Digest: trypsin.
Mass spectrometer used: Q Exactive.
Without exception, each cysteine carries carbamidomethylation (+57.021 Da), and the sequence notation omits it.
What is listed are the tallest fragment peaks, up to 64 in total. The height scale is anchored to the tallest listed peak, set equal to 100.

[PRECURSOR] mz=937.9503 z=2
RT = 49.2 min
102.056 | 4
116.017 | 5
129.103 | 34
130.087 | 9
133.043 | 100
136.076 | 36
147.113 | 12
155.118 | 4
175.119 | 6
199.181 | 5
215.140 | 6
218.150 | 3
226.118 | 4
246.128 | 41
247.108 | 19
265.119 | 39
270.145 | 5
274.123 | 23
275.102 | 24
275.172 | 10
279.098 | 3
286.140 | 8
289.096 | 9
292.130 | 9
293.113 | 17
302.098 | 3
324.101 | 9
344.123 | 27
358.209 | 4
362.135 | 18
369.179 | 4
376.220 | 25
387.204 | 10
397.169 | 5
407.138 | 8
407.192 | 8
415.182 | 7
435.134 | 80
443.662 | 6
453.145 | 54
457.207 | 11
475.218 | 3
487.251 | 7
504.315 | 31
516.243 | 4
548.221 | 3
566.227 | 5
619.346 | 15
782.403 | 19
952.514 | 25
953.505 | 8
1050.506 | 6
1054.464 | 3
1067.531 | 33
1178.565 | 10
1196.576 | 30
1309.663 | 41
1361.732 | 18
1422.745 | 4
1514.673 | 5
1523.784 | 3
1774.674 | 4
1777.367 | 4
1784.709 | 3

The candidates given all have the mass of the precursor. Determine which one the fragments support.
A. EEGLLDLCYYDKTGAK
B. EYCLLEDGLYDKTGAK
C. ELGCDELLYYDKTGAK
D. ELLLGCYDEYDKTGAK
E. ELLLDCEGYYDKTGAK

Pick B, EYCLLEDGLYDKTGAK.

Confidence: 0.99
Marked peaks: 133.043 [Imm-C(cam)]; 435.134 [b3-H2O]; 453.145 [b3]; 1309.663 [y12]; 246.128 [int CL-CO]; 265.119 [a2]; 136.076 [Imm-Y]; 129.103 [y1-H2O]; 1067.531 [y10]; 504.315 [y5]; 1196.576 [y11]; 376.220 [y4]; 952.514 [y9]; 275.102 [b2-H2O]; 274.123 [int CL]; 782.403 [y7]; 293.113 [b2]; 619.346 [y6]; 147.113 [y1]; 387.204 [int CLL]; 275.172 [y3]; 1178.565 [y11-H2O]; 324.101 [int YC]; 130.087 [y1-NH3]; 286.140 [int DGL]; 407.192 [int YDK]; 415.182 [int LEDG]; 1050.506 [y10-NH3]; 566.227 [b4]; 102.056 [a1]; 358.209 [y4-H2O]; 1422.745 [y13]; 548.221 [b4-H2O]; 302.098 [int EDG]; 279.098 [int YD]; 218.150 [y2]